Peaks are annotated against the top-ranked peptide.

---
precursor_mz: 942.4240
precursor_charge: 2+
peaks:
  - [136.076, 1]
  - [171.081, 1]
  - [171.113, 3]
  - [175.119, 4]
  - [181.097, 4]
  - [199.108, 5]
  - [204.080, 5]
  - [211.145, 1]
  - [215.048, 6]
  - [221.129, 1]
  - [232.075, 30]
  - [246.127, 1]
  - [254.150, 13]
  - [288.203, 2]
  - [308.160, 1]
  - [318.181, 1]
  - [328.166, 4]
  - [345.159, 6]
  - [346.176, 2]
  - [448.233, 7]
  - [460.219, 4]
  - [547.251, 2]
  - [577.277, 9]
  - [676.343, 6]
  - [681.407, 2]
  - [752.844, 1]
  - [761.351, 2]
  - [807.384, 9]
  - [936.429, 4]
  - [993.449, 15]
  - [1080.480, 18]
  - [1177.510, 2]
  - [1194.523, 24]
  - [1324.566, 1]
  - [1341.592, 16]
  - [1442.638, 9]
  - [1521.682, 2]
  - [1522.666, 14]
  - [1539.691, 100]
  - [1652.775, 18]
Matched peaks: 171.113 (internal PT-28), 175.119 (y1), 181.097 (internal PT-18), 199.108 (internal PT), 204.080 (a2), 211.145 (internal LP), 232.075 (b2), 288.203 (y2), 328.166 (internal PTF-18), 345.159 (b3), 346.176 (internal PTF), 448.233 (y3), 460.219 (internal PTFN), 547.251 (internal PTFNS), 577.277 (y4), 676.343 (y5), 761.351 (y13-18^2+), 807.384 (y6), 936.429 (y7), 993.449 (y8), 1080.480 (y9), 1194.523 (y10), 1324.566 (y11-17), 1341.592 (y11), 1442.638 (y12), 1521.682 (y13-18), 1522.666 (y13-17), 1539.691 (y13), 1652.775 (y14)
Likeliest peptide: AC(cam)LPTFNSGEMVEC(cam)IR
Posterior probability: 99%
Elemental formula: C78H126N22O26S3
Mass error: -2.2 ppm
Intensity explained: 91%
Residues whose order the peaks leave open: A1-C2

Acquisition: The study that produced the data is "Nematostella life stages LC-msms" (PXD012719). Organism: Nematostella vectensis. Digest: trypsin. The mass spectrometer was Q Exactive. Note that fragments of known charge are reported as if singly charged.